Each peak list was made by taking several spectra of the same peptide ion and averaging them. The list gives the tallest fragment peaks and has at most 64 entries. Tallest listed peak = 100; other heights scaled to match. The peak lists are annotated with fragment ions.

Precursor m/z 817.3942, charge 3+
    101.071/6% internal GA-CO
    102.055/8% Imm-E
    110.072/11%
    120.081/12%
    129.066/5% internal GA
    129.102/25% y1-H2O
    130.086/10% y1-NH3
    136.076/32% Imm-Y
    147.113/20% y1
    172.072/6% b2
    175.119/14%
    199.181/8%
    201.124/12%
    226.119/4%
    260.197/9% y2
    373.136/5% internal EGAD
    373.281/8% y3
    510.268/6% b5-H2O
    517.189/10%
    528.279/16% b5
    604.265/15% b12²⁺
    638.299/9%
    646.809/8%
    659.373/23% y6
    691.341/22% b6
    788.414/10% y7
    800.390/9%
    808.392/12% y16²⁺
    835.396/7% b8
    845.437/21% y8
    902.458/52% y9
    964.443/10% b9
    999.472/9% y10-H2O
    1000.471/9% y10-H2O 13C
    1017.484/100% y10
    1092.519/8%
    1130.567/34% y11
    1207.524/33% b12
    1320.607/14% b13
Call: GNDKLYGSEGADLLDGGEGNDLLK
Est. probability: 99%
Modifications: none
Calculated monoisotopic mass: 2449.1609 Da
Residues the ladder does not order: G1-N2, D3-L5, G7-S8, G10-D12, G19-D21

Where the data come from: Species of origin: Escherichia coli. Precursor fragmentation: HCD.